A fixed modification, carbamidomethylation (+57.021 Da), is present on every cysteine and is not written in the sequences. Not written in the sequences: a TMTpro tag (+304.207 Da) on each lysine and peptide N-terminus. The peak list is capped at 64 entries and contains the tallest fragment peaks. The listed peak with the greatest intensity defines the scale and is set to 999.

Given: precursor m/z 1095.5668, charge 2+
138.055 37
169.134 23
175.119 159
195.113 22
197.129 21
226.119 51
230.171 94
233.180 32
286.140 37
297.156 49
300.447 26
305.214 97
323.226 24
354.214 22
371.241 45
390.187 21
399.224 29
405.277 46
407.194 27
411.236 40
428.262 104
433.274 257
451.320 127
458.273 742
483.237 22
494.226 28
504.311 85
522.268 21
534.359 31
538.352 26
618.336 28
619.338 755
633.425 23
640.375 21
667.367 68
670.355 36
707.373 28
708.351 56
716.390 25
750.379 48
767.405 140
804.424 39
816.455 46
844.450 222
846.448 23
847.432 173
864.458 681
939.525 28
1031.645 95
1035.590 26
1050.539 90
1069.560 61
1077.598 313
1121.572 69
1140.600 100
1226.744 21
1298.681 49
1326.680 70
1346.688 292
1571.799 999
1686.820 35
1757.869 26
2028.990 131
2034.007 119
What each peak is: 175.119 -> y1, 371.241 -> y3, 458.273 -> y4, 670.355 -> y6, 767.405 -> y7, 864.458 -> y8, 1050.539 -> y9, 1121.572 -> y10, 1346.688 -> y12, 1571.799 -> y14, 1686.820 -> y15, 1757.869 -> y16, 433.274 -> b1, 504.311 -> b2, 619.338 -> b3, 716.390 -> b4, 844.450 -> b5, 1069.560 -> b7, 1140.600 -> b8, 1326.680 -> b9, 354.214 -> y3-NH3, 750.379 -> y7-NH3, 846.448 -> y8-H2O, 847.432 -> y8-NH3, 405.277 -> a1, 816.455 -> a5, 1298.681 -> a9, 169.134 -> internal PV-CO, 195.113 -> internal PP, 197.129 -> internal PV, 226.119 -> internal PQ, 297.156 -> internal PQA, 407.194 -> internal PPPD, 483.237 -> internal PQAW, 494.226 -> internal PPPDS, 522.268 -> internal PQPQA, 708.351 -> internal PQPQAW, 305.214 -> cleaved tag
Assignment: QADPQPQAWPPPDSPVR
ID confidence: very strong, 99%
Cleavages seen: 13 of 16
Protein: KN motif and ankyrin repeat domain-containing protein 2 (KANK2, Q63ZY3)
Organism: Homo sapiens
Residues the ladder does not order: P6-Q7, P12-D13, P15-V16

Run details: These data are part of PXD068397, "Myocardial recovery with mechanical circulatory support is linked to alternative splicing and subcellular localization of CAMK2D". In terms of species, the sample is from Homo sapiens. Protease used: trypsin. Run on Q Exactive HF-X. Multiply charged fragments may be listed at their singly charged m/z, since the data were charge-deconvoluted.